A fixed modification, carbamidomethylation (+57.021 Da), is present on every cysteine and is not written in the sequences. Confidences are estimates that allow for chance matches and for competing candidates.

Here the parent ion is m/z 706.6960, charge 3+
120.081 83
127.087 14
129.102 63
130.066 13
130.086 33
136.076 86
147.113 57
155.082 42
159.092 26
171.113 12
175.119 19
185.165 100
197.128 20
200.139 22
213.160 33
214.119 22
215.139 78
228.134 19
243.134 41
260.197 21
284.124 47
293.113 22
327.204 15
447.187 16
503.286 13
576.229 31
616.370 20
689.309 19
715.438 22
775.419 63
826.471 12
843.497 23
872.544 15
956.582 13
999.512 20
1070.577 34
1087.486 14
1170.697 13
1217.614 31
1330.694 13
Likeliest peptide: VLPGEYEIFASHPTWMLK
Reliability: 90%
Modifications: none; Elemental formula: C101H148N22O26S; Calculated monoisotopic mass: 2117.0656 Da; Matched intensity: 73%; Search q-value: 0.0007; Protein match: Prealbumin-like fold domain-containing protein (PM5, A0A8V0ZFY8); Protein positions: 164-181; Protein's organism: Gallus gallus; Order taken from the database: V1-L2, P3-E7, F9-A10, S11-H12, P13-M16
Peak assignments: 147.11 (y1); 260.20 (y2); 775.42 (y6); 999.51 (y8); 1217.61 (y10); 1330.69 (y11); 213.16 (b2); 129.10 (y1-18); 130.09 (y1-17); 185.17 (a2); 127.09 (internal-PG-28); 155.08 (internal-PG); 215.14 (internal-EI-28); 243.13 (internal-EI); 284.12 (internal-PGE); 293.11 (internal-EY); 447.19 (internal-PGEY); 576.23 (internal-PGEYE); 120.08 (immonium F); 136.08 (immonium Y); 159.09 (immonium W)

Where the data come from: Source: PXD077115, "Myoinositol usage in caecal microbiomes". Species sampled: Gallus gallus. Culture cell pellets washed in PBS, lysed in SDS buffer, SDS-PAGE with in-gel trypsin digestion, C18 stage-tip cleanup; label-free LC-MS/MS on Orbitrap; protein-SIP analysis with Sipros4. Sample conditions: material: enrichment culture cell pellet from caecal digesta; treatment: 13C-labelled myo-inositol, 1 mM; dose: 1 mM; time: 8 hour incubation; medium: anaerobic minimal medium, 39 °C. Peptides were generated by digestion with trypsin. Instrument used: Q Exactive HF. Fragmentation used: HCD.